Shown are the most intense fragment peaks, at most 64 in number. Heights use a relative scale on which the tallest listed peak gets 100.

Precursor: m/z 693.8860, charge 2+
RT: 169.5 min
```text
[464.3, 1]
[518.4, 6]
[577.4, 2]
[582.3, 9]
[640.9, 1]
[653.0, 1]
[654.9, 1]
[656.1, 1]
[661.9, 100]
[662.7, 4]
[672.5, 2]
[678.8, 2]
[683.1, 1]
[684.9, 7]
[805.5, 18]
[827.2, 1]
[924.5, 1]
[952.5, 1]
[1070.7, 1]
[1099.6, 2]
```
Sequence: [TMT6plex]-SFILDFM[Oxidation]LR
Conf.: medium
Close rivals: [TMT6plex]-SFLLDFM[Oxidation]LR (very low)
The I/L forms fit the peaks equally well.
Measured neutral mass: 1385.757 Da
Peak assignments, assuming the first:
464.3 → b2
577.4 → b3
582.3 → y4
684.9 → p-H2O²⁺
805.5 → b5
1099.6 → b7

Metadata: The sample was obtained from Mus musculus. Sample details: strain: NIH3T3; material: cell lysate; extract: biotinylated 20(S)-hydroxycholesterol probe pulldown; method: TMT6plex labelling, real-time search. Digestion: trypsin. Fragmented by CID. Fragment m/z values are accurate only to about 0.5.